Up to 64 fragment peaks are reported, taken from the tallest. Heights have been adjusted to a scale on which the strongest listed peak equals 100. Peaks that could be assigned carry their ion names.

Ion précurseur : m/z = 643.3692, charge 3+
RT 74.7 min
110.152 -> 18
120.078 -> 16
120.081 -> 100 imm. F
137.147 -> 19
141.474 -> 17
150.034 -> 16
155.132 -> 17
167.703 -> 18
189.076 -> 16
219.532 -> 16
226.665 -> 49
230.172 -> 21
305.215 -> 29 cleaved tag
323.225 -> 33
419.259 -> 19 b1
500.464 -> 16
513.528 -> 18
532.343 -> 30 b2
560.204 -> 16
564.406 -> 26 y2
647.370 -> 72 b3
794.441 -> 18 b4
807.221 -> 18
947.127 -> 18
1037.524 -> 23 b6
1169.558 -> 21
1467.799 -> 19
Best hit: (+304.21)-NLDFQDVLDK(+304.21)L
Probability correct: 99%
Other contenders: none close
Mods: a TMTpro tag on the N-terminus and a TMTpro tag on K10
Monoisotopic mass: 1927.0912 Da
Precursor mass error: -2.8 ppm
Explained intensity: 45%
Bonds covered: 6 of 10
Measured neutral mass: 1927.086 Da
Specificity: one end was not made by the enzyme
Residues whose order the peaks leave open: Q5-D6, V7-D9, K10-L11

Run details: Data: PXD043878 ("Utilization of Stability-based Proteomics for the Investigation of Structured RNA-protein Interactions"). Taxonomy: Homo sapiens. Recorded for this sample: strain: LNCaP; material: nuclear lysate. Enzymatic digestion was performed using trypsin. Spectra from Orbitrap Exploris 480, fragmentation method HCD.